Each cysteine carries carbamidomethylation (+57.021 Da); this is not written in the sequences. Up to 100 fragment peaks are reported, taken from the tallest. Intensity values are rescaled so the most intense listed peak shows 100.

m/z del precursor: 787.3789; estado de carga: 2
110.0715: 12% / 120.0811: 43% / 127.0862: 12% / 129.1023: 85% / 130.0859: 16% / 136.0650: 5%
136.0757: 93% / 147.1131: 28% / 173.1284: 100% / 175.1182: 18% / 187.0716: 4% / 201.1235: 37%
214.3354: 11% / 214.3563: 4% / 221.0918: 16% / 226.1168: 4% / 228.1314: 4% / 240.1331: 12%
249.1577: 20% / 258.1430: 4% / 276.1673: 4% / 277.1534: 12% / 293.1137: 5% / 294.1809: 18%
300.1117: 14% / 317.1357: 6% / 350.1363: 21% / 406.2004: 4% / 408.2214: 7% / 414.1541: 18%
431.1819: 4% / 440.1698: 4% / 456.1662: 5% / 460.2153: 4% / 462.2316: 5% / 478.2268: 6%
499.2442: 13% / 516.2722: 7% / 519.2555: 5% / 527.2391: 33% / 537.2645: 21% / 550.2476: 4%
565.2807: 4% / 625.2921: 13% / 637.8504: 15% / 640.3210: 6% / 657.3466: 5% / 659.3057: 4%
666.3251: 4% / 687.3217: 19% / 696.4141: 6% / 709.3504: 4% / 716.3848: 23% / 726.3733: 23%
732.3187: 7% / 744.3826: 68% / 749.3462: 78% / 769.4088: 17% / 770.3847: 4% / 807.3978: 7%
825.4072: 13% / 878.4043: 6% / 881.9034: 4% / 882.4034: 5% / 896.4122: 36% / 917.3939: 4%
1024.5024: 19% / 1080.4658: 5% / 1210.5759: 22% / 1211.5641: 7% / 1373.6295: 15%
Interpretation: SIYGEKFPDENFK
Conf.: 0.99
Modified residues: none; Chemical formula: C73H104N16O23; Precursor mass error: -1.8 ppm; Backbone bonds with an ion: 9 of 12; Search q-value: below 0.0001; Protein match: Peptidyl-prolyl cis-trans isomerase (DPMN_109591, A0A9D4QN57); Residues: 107-119; Protein's organism: Dreissena polymorpha
Peak assignments: 147.1131 (y1); 294.1809 (y2); 408.2214 (y3); 537.2645 (y4); 749.3462 (y6); 896.4122 (y7); 1024.5024 (y8); 1210.5759 (y10); 1373.6295 (y11); 687.3217 (y11(2+)); 201.1235 (b2); 550.2476 (b5); 825.4072 (b7); 519.2555 (b9(2+)); 129.1023 (y1-H2O); 130.0859 (y1-NH3); 277.1534 (y2-NH3); 732.3187 (y6-NH3); 878.4043 (y7-H2O); 807.3978 (b7-H2O); 173.1284 (a2); 187.0716 (GE internal); 221.0918 (YG internal); 240.1331 (EK-H2O internal); 258.1430 (EK internal); 350.1363 (YGE internal); 462.2316 (GEKF internal); 478.2268 (YGEK internal); 120.0811 (Imm-F); 136.0757 (Imm-Y)

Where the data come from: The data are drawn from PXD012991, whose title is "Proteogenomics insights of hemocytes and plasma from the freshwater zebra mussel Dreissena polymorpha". The sample was sourced from Dreissena polymorpha. Digestion: trypsin. Measurements were performed with Q Exactive as the instrument.